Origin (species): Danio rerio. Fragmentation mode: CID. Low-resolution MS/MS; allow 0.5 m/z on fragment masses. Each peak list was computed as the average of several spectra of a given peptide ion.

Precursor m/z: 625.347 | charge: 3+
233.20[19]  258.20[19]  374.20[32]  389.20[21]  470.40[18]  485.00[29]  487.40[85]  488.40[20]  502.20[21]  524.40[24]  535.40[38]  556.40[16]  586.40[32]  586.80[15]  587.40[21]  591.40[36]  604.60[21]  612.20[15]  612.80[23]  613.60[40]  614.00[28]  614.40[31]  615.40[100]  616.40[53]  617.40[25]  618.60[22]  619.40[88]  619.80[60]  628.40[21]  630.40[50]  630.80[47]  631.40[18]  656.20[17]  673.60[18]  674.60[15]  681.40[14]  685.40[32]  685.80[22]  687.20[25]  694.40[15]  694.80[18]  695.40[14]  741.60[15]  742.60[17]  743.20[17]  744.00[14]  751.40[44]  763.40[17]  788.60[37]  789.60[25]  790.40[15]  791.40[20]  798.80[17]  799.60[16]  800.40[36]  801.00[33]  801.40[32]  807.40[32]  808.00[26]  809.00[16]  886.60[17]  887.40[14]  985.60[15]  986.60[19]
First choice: FIQLLPDTSADSVLVQK
Posterior probability: 99%
Modified residues: none; Elemental formula: C85H140N20O27; Matched intensity: 45%; Bond coverage: 11 of 16; Stretches of unproven order: F1-I2, P6-D7, T8-A10, Q16-K17
Ion assignments:
233.20[19] [a2+]  258.20[19] [y2-NH3+]  374.20[32] [y3+]  389.20[21] [b3+]  470.40[18] [?]  485.00[29] [?]  487.40[85] [y4+]  488.40[20] [y4+ 13C]  502.20[21] [b4+]  524.40[24] [y10++]  535.40[38] [?]  556.40[16] [?]  586.40[32] [y5+]  586.80[15] [?]  587.40[21] [?]  591.40[36] [?]  604.60[21] [?]  612.20[15] [?]  612.80[23] [?]  613.60[40] [?]  614.00[28] [?]  614.40[31] [?]  615.40[100] [b5+]  616.40[53] [b5+ 13C]  617.40[25] [?]  618.60[22] [?]  619.40[88] [parent-H2O+++]  619.80[60] [?]  628.40[21] [?]  630.40[50] [y12++]  630.80[47] [?]  631.40[18] [?]  656.20[17] [?]  673.60[18] [y6+]  674.60[15] [?]  681.40[14] [?]  685.40[32] [b13-H2O++]  685.80[22] [?]  687.20[25] [y13++]  694.40[15] [b13++ or b6-H2O+]  694.80[18] [?]  695.40[14] [?]  741.60[15] [?]  742.60[17] [?]  743.20[17] [?]  744.00[14] [?]  751.40[44] [b14++]  763.40[17] [?]  788.60[37] [y7+]  789.60[25] [?]  790.40[15] [?]  791.40[20] [?]  798.80[17] [?]  799.60[16] [?]  800.40[36] [b15++]  801.00[33] [?]  801.40[32] [?]  807.40[32] [y15++]  808.00[26] [?]  809.00[16] [?]  886.60[17] [?]  887.40[14] [?]  985.60[15] [?]  986.60[19] [?]